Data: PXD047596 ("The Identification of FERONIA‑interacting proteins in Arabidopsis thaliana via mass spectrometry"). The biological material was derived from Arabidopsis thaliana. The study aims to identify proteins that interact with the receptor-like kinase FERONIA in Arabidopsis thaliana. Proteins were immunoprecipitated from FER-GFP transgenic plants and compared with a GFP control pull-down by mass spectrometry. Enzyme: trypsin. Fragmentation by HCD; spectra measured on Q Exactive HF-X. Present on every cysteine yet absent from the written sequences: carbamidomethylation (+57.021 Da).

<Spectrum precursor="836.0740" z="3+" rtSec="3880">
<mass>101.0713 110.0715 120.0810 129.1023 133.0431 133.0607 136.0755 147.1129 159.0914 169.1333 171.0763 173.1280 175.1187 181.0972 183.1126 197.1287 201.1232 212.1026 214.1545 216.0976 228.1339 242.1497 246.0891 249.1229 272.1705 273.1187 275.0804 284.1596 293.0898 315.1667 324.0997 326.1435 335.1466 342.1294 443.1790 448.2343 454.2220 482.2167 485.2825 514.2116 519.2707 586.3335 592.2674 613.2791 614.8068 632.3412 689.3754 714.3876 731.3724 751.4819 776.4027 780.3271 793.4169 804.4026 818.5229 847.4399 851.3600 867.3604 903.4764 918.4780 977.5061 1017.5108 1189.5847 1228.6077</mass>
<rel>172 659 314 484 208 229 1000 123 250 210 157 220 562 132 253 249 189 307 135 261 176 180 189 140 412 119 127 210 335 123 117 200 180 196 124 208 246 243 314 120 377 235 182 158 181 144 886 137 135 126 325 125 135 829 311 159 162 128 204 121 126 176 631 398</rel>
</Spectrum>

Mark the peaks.
175.1187 = y1 +R | 335.1466 = y2 +C | 448.2343 = y3 +L | 519.2707 = y4 +A | 689.3754 = y6 +GL | 804.4026 = y7 +N[Deamidated] | 903.4764 = y8 +V | 1017.5108 = y9 +N | 1228.6077 = y11 +PN | 614.8068 = y11²⁺ | 197.1287 = b2 +VP | 284.1596 = b3 +S | 731.3724 = b8 | 169.1333 = a2 | 242.1497 = internal-GLA | 273.1187 = internal-TGN | 326.1435 = internal-PNN | 120.0810 = imm. F | 133.0431 = imm. C(cam)

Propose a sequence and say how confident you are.
VPSTGFAASSTGNTPNNVN[Deamidated]GLALCR (confident)

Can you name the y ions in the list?
y1, y2, y3, y4, y6, y7, y8, y9 and y11.

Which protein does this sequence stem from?
Cysteine-rich repeat secretory protein 38 (CRRSP38, Q9LRJ9), residues 67 to 91 (not unique: other genes encoding it, 1).

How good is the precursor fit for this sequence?
Calculated m/z: 836.0712; error: +3.3 ppm.